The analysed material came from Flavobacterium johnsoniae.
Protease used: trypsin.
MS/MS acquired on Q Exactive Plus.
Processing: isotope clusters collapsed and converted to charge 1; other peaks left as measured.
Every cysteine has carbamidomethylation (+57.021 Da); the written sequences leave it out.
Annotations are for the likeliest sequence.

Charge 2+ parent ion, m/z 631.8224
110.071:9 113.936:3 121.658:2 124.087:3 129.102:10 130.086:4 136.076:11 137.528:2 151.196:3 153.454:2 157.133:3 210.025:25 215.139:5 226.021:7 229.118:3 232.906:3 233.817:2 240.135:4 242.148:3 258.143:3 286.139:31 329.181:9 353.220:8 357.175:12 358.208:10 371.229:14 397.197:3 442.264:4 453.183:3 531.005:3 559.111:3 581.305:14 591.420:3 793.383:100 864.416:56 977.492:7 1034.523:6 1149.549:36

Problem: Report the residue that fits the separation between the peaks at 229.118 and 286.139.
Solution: The spacing of 57.021 matches glycine (G), whose residue mass is 57.021.

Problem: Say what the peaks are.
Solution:
581.305 → y5
793.383 → y7 +PD
397.197 → y7²⁺
864.416 → y8 +A
977.492 → y9 +I
1034.523 → y10 +G
1149.549 → y11 +N(+0.98)
229.118 → b2 +IN(+0.98)
286.139 → b3 +G
258.143 → a3
242.148 → int(GIA)
357.175 → int(N(+0.98)GIA)

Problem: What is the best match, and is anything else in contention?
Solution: {"IN(+0.98)GIAPDTFGTR": "99%"}

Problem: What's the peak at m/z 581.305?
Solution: m/z 581.305 represents y5, namely the last 5 residues (TFGTR), charge 1+.

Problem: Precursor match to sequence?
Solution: The mass error is 0.0 ppm, as the calculated m/z is 631.8224.

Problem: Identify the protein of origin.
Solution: DUF4374 domain-containing protein (SAMN05444388_10724, A0A1M5QH71), residues 202 to 213.

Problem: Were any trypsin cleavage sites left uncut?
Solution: Count: 0.